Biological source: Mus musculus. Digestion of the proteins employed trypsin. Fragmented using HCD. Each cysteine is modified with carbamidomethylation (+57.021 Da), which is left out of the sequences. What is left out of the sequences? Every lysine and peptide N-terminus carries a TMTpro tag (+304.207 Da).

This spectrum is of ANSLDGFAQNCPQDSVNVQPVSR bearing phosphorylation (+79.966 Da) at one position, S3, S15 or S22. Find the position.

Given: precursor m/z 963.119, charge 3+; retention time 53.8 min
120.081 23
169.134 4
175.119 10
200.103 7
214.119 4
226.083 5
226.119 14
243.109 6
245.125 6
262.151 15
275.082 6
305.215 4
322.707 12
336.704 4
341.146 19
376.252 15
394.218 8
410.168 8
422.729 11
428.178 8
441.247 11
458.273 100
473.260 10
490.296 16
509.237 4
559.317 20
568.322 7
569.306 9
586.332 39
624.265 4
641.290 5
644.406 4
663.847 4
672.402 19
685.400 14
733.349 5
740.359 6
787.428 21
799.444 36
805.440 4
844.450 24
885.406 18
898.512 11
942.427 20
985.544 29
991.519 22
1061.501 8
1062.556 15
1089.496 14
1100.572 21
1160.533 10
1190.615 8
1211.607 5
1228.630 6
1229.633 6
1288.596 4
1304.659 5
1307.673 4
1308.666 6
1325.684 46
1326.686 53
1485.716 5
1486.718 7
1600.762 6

y9 at 985.544, y10 at 1100.572 and y12 at 1325.684: consistent with S3, not with S15. On the basis of y4 at 458.273, y5 at 586.332 and y12 at 1325.684, the site that fits is S3, not S22. Modified at S3: ANS(+79.97)LDGFAQNCPQDSVNVQPVSR.

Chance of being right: 99%
Peak identities: y1 at 175.119 | y2 at 262.151 | y4 at 458.273 | y5 at 586.332 | y6 at 685.400 | y7 at 799.444 | y8 at 898.512 | y9 at 985.544 | y10 at 1100.572 | y11 at 1228.630 | y12 at 1325.684 | y13 at 1485.716 | b1 at 376.252 | b2 at 490.296 | b5 at 885.406 | b6 at 942.427 | b7 at 1089.496 | b8 at 1160.533 | b9 at 1288.596 | y2-NH3 at 245.125 | y4-NH3 at 441.247 | y5-H2O at 568.322 | y5-NH3 at 569.306 | y11-NH3 at 1211.607 | y12-H2O at 1307.673 | y12-NH3 at 1308.666 | b3-H3PO4 at 559.317 | b4-H3PO4 at 672.402 | b5-H3PO4 at 787.428 | b6-H3PO4 at 844.450 | b7-H3PO4 at 991.519 | b8-H3PO4 at 1062.556 | b9-H3PO4 at 1190.615 | b10-H3PO4 at 1304.659 | a7 at 1061.501 | int AQ at 200.103 | int VN at 214.119 | int PQ at 226.119 | int QN at 243.109 | int NC at 275.082 | int PQD at 341.146 | int PQDS at 428.178 | int PQDSVN at 641.290 | F immonium at 120.081 | cleaved tag at 305.215 | y11 isotope at 1229.633 | y12 isotope at 1326.686 | y13 isotope at 1486.718